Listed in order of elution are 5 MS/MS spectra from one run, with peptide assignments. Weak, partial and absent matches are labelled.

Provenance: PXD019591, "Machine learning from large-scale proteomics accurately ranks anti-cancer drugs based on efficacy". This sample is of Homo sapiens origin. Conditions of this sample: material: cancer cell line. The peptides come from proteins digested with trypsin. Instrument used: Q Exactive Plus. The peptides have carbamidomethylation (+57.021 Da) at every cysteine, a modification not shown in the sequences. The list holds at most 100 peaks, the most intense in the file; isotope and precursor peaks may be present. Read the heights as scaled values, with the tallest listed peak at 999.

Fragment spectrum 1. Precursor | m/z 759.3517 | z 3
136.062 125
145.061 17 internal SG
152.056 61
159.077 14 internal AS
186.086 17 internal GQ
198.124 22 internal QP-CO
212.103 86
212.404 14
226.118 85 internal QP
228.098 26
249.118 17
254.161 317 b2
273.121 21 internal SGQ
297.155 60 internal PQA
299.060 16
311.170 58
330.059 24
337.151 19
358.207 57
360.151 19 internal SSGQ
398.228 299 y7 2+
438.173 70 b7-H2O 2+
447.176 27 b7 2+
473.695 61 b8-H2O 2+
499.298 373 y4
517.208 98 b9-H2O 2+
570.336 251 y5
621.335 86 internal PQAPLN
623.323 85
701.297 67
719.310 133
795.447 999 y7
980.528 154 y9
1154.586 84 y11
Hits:
1) RPSQEQS[Phospho]ASASSGQPQAPLNR (40%)
2) RPS[Phospho]QEQSASASSGQPQAPLNR (30%)
3) RPSQEQSAS[Phospho]ASSGQPQAPLNR (15%)
The peaks do not settle the modification site.
Organism: Homo sapiens

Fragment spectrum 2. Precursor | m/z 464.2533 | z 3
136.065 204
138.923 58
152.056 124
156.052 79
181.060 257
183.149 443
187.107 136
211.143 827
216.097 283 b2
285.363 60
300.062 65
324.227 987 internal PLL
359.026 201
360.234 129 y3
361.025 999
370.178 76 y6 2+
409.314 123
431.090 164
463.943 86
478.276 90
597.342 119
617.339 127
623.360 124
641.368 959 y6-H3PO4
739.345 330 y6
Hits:
1) SQPLLIPTT[Phospho]GRK (60%)
2) SQPLLIPT[Phospho]TGRK (30%)
The peaks do not settle the modification site.
Organism: Homo sapiens

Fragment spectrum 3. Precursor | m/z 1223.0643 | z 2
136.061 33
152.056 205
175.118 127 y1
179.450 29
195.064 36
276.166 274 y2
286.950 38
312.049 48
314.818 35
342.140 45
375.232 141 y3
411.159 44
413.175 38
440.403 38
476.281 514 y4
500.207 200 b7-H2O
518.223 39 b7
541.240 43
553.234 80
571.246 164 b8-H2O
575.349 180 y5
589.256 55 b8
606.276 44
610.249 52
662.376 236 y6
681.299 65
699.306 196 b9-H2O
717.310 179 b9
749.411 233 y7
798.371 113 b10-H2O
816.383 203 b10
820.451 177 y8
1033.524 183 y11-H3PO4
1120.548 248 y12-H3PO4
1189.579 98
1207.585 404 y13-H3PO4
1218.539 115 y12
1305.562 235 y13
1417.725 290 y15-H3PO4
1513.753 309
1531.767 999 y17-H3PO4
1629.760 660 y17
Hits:
1) ASASGSGAQVGGPISSGSS[Phospho]ASSVTVTR (60%)
2) ASASGSGAQVGGPISSGS[Phospho]SASSVTVTR (35%)
The peaks do not settle the modification site.
Organism: Homo sapiens

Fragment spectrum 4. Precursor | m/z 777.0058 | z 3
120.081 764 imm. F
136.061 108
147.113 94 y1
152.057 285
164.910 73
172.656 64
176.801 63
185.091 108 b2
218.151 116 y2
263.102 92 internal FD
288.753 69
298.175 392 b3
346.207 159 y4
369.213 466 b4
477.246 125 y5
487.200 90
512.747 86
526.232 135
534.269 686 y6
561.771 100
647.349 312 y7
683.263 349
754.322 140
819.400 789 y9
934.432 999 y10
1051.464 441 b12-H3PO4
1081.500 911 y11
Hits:
1) SPLAPS[Phospho]EGAGSDVFDGDLGMGAAK (50%)
2) SPLAPSEGAGS[Phospho]DVFDGDLGMGAAK (45%)
The peaks do not settle the modification site.
Organism: Homo sapiens

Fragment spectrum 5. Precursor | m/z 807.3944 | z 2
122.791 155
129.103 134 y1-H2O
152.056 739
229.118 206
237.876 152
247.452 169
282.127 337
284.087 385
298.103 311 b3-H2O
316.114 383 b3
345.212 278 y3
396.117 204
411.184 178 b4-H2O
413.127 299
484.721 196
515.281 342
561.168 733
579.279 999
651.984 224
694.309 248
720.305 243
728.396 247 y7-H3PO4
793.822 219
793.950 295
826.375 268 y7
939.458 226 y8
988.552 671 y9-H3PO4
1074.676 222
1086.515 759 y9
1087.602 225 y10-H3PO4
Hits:
1) EADLVFISVNT[Phospho]PTK (65%)
2) EADLVFIS[Phospho]VNTPTK (20%)
The peaks do not settle the modification site.
Organism: Homo sapiens